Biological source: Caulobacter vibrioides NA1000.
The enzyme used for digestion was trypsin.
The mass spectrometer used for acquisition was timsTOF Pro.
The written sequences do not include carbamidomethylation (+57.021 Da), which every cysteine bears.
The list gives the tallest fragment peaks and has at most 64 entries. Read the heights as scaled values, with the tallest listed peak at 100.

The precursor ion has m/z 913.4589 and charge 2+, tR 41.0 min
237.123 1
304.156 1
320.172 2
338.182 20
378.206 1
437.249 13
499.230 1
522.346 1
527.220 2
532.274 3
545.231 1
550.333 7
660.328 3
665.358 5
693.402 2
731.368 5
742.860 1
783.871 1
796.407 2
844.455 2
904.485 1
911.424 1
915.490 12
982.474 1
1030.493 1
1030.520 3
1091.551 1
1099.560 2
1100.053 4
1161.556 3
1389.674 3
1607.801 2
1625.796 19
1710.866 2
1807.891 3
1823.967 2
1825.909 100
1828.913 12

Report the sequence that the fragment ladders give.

For precursor m/z 913.4589 and charge 2+: neutral mass 1824.903 Da.

y ions in order from the C-terminus, measured from water plus a proton (19.018):
y2 304.156: +285.138 = tentatively E + R, or V + W, order unknown
y4 532.274: +228.118 = tentatively D + L/I, or E + V, order unknown
y5 660.328: +128.054 = Q
y6 731.368: +71.040 = A
y7 844.455: +113.087 = L/I
y8 915.490: +71.035 = A
y9 1030.520: +115.030 = D
y10 1161.556: +131.036 = M
y12 1389.674: +228.118 = tentatively D + L/I, or E + V, order unknown
y14 1625.796: +236.122 = tentatively H + V, order unknown
The whole peptide (MH+) lies 200.11 above the last y ion, matching tentatively L/I + S, or T + V, order unknown

The b ladder begins at 1.007 (a proton) and is read from the N-terminus:
b? 338.182: +337.175 = a gap that this step does not resolve
b? 437.249: +99.067 = V
b? 550.333: +113.084 = L/I
b? 665.358: +115.025 = D
b? 796.407: +131.049 = M
b? 911.424: +115.017 = D
b? 982.474: +71.050 = A

Joining the ladders at b 338.182 and y 1625.796: 137.06 = H

Reading, N- to C-terminus: [200.11]HVLDMDALAQ[228.118][285.138] (unresolved stretches are given as masses). Any L could be I.

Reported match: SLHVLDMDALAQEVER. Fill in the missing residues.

- SL: calculated 200.116, observed 200.11
- EV: calculated 228.111, observed 228.118
- ER: calculated 285.144, observed 285.138
The whole peptide comes to 1824.904 Da, against 1824.903 measured.

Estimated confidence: 99%
Labelled peaks: 304.156 y2, 320.172 b3-H2O, 338.182 b3, 437.249 b4, 532.274 y4, 550.333 b5, 660.328 y5, 665.358 b6, 731.368 y6, 796.407 b7, 844.455 y7, 911.424 b8, 915.490 y8, 982.474 b9, 1030.520 y9, 1161.556 y10, 1389.674 y12, 1607.801 y14-H2O, 1625.796 y14, 1825.909 precursor